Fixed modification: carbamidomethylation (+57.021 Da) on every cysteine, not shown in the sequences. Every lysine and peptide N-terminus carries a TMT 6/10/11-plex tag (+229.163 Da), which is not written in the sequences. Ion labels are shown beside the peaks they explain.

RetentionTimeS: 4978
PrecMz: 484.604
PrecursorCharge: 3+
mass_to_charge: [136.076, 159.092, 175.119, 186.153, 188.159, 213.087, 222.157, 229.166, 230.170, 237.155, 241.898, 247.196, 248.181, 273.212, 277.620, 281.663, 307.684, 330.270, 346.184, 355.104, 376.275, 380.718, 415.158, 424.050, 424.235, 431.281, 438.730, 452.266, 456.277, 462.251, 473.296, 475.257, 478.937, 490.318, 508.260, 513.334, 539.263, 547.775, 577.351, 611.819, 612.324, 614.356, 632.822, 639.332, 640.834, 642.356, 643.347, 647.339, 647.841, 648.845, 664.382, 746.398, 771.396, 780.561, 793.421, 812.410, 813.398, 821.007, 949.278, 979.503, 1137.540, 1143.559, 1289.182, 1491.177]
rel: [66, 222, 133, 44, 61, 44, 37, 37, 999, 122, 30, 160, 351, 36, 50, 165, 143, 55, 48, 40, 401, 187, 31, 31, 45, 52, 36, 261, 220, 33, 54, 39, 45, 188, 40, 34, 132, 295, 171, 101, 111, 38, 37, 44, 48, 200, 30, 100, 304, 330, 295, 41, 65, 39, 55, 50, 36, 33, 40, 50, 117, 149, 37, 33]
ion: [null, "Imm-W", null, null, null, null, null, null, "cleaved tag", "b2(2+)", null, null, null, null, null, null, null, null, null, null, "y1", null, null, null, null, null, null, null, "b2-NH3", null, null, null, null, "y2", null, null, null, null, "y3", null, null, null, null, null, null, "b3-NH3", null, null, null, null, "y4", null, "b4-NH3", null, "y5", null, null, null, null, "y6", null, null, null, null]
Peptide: SRWESSNK
Confidence: 99%
Runners-up: none
Calculated mass: 1450.7934 Da
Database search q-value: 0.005
Source protein: Alpha-taxilin (TXLNA, P40222)
Measured neutral mass: 1450.790 Da

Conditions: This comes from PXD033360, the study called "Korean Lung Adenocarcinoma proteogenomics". Source species: Homo sapiens. Experimental condition: material: lung tissue; clinical group: never-smoker lung adenocarcinoma without EGFR or ALK alteration; extract: tryptic peptides, high-pH reversed-phase fraction, global proteome; fraction: 21. The protein sample was treated with trypsin for digestion. Instrument and fragmentation method: Q Exactive, HCD.